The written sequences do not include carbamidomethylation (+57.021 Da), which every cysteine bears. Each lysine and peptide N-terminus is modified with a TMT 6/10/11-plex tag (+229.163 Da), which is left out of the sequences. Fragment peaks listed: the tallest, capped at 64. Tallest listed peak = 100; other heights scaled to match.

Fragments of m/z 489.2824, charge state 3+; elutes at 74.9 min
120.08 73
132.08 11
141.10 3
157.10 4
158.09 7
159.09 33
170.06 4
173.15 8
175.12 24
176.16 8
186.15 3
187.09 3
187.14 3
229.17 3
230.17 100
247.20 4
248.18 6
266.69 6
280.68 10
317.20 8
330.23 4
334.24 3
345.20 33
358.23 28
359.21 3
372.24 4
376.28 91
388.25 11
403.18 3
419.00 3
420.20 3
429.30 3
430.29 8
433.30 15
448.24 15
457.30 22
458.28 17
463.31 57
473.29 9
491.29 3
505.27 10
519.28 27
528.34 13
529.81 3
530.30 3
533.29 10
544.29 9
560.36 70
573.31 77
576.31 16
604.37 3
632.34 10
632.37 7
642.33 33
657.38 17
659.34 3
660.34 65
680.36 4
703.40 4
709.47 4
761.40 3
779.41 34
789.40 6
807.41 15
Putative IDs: {"DIDSFVPSK": 0.99}
Modifications: only the fixed ones; Error: +1.6 ppm; Share of listed intensity explained: 64%; Backbone bonds with an ion: 8 of 8; Protein match: Dihydrolipoyllysine-residue acetyltransferase component of pyruvate dehydrogenase complex, mitochondrial (Dlat, Q8BMF4); Residues: 383-391; Taxon: Mus musculus; Neutral mass: 1464.825 Da; Order not fixed by the main ion series: none
What each peak is: 120.08 (F immonium), 230.17 (whole tag), 280.68 (y3 2+), 317.20 (a1), 345.20 (b1), 376.28 (y1), 430.29 (a2), 458.28 (b2), 463.31 (y2), 560.36 (y3), 573.31 (b3), 632.34 (a4), 642.33 (b4-H2O), 660.34 (b4), 779.41 (a5), 789.40 (b5-H2O), 807.41 (b5)

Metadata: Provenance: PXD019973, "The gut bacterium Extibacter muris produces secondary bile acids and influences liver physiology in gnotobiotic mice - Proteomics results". Organism: Mus musculus. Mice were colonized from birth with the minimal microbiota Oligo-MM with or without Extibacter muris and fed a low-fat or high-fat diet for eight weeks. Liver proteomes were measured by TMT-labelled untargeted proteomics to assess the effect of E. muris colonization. Recorded for this sample: material: liver. Digested with trypsin. Instrument: Q Exactive HF.